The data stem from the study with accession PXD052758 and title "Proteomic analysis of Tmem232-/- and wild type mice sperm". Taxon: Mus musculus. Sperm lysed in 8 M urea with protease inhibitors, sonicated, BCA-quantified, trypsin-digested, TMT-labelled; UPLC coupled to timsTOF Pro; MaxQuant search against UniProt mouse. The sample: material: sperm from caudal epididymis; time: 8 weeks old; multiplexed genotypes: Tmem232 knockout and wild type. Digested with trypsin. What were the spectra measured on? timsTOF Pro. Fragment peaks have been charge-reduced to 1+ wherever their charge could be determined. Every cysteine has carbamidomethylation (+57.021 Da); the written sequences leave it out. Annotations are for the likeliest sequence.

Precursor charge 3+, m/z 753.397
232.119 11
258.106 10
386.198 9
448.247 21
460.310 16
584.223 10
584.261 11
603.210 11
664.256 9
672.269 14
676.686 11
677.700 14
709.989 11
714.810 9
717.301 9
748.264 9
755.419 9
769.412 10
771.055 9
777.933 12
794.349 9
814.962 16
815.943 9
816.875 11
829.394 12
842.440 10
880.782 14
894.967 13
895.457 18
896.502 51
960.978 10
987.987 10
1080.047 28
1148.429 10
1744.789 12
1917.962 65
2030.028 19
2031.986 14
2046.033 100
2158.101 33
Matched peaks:
- 460.31: y4
- 777.93: y13-17^2
- 814.96: y14^2
- 894.97: y15^2
- 1080.05: y18^2
- 1917.96: y16
- 2046.03: y17
Peptide candidates:
- VLQECGCPLKEEELISLLK | 90%
Chemical formula: C98H168N24O32S2
Theoretical neutral mass: 2257.1698 Da
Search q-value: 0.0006
Species: Mus musculus